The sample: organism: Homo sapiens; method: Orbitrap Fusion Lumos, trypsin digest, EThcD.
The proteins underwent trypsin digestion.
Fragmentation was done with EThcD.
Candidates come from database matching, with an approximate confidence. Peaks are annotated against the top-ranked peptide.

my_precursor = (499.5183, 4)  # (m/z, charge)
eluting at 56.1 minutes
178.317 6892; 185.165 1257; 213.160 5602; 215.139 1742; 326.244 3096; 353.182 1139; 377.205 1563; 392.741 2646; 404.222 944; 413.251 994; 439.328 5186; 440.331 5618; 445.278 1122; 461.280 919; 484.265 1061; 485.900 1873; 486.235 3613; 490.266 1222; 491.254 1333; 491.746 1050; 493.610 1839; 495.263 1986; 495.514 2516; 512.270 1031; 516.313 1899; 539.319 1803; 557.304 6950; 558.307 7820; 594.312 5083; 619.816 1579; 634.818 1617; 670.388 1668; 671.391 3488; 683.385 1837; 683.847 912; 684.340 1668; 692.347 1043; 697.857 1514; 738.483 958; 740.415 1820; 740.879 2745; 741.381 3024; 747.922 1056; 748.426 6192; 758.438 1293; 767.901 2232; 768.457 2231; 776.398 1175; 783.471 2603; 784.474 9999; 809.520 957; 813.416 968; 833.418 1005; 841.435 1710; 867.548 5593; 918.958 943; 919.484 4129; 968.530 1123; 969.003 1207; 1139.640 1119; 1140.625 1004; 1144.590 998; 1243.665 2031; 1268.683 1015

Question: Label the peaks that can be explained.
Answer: y16+++ (594.31) | c17++ (919.48) | z13++ isotope (741.38) | z13++ (740.88) | parent-NH3++++ isotope (495.51) | c15++ (767.90) | c12 (1243.67) | parent-NH3++++ (495.26) | c5 (516.31) | b2 (215.14) | y15++ (841.44) | z12++ (684.34) | z11++ (619.82) | z6++ (377.21) | c7 (758.44) | z14++ (776.40) | c4 (445.28) | y12++ (692.35) | z9++ (512.27) | z15++ (833.42) | c11 (1144.59)

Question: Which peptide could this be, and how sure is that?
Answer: TLVNALETNNGVHPGFRR 99%
Another precursor seems to contribute: VILLGAPGAGK, 2+, precursor 498.32. Ions: b2 (213.16) | b3 (326.24) | b4 (439.33) | y7 (557.30) | y8 (670.39) | y9 (783.47)